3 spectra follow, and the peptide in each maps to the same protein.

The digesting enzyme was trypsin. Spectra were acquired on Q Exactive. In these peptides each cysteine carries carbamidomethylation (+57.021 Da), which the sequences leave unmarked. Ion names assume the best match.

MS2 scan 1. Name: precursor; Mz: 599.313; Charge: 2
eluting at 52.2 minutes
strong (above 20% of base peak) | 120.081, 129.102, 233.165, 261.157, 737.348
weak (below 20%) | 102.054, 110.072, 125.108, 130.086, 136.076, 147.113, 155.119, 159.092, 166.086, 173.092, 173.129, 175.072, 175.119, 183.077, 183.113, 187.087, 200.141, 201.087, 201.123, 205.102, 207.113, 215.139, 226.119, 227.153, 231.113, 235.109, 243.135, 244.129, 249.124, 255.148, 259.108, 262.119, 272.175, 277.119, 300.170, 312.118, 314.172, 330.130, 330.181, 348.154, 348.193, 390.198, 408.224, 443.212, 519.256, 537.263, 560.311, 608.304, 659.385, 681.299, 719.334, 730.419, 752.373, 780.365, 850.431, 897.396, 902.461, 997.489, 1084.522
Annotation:
| m/z | ion |
|---|---|
| 147.113 | y1+ +K |
| 261.157 | y2+ +N |
| 408.224 | y3+ +F |
| 537.263 | y4+ +E |
| 608.304 | y5+ +A |
| 737.348 | y6+ +E |
| 850.431 | y7+ +L |
| 997.489 | y8+ +F |
| 1084.522 | y9+ +S |
| 201.123 | b2+ +LS |
| 348.193 | b3+ +F |
| 129.102 | y1-H2O+ |
| 130.086 | y1-NH3+ |
| 244.129 | y2-NH3+ |
| 519.256 | y4-H2O+ |
| 719.334 | y6-H2O+ |
| 183.113 | b2-H2O+ |
| 330.181 | b3-H2O+ |
| 173.129 | a2+ |
| 173.092 | internal EA-CO |
| 183.077 | internal EA-H2O |
| 201.087 | internal EA |
| 207.113 | internal SF-CO |
| 215.139 | internal LE-CO |
| 235.109 | internal SF |
| 243.135 | internal LE |
| 249.124 | internal EF-CO |
| 259.108 | internal EF-H2O |
| 262.119 | internal FN |
| 277.119 | internal EF |
| 312.118 | internal EAE-H2O |
| 314.172 | internal LEA |
| 330.130 | internal EAE |
| 348.154 | internal AEF |
| 443.212 | internal LEAE |
| 102.054 | imm E |
| 120.081 | imm F |
Match: LSFLEAEFNK, confident, 99%

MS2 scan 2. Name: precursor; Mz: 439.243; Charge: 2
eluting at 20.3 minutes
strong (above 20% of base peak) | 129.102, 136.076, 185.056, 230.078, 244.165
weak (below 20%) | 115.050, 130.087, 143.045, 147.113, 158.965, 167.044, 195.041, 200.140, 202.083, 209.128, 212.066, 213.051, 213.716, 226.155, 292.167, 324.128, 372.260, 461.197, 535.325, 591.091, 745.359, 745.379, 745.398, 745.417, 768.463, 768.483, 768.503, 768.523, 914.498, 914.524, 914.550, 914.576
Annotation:
| m/z | ion |
|---|---|
| 147.113 | y1+ +K |
| 244.165 | y2+ +P |
| 372.260 | y3+ +K |
| 535.325 | y4+ +Y |
| 230.078 | b2+ +DN |
| 129.102 | y1-H2O+ |
| 130.087 | y1-NH3+ |
| 226.155 | y2-H2O+ |
| 212.066 | b2-H2O+ |
| 213.051 | b2-NH3+ |
| 202.083 | a2+ |
| 292.167 | internal YK |
| 136.076 | imm Y |
Match: DNLYKPK, confident, 99%

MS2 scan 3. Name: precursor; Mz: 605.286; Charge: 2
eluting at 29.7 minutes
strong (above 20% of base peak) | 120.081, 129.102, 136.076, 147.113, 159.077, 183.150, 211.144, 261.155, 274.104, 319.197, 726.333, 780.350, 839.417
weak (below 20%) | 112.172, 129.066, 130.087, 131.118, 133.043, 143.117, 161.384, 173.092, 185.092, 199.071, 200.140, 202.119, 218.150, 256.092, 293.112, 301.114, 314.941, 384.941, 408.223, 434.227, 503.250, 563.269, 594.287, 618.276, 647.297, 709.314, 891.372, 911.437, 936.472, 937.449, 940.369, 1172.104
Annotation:
| m/z | ion |
|---|---|
| 147.113 | y1+ +K |
| 218.150 | y2+ +A |
| 319.197 | y3+ +T |
| 434.227 | y4+ +D |
| 563.269 | y5+ +E |
| 726.333 | y6+ +Y |
| 839.417 | y7+ +L |
| 936.472 | y8+ +P |
| 159.077 | b2+ +TG |
| 274.104 | b3+ +D |
| 647.297 | b6+ +PLY |
| 891.372 | b8+ +ED |
| 129.102 | y1-H2O+ |
| 130.087 | y1-NH3+ |
| 200.140 | y2-H2O+ |
| 709.314 | y6-NH3+ |
| 256.092 | b3-H2O+ |
| 173.092 | internal TA |
| 183.150 | internal PL-CO |
| 211.144 | internal PL |
| 293.112 | internal YE |
| 503.250 | internal PLYE |
| 618.276 | internal PLYED |
| 136.076 | imm Y |
Match: TGDPLYEDTAK, confident, 99%

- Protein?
  Filament protein A (cfpA, S6A2D1, Treponema pedis).

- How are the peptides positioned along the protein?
  DNLYKPK (105-111), TGDPLYEDTAK (368-378), LSFLEAEFNK (437-446).

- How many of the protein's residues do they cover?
  5% of the sequence (28 out of 593 residues).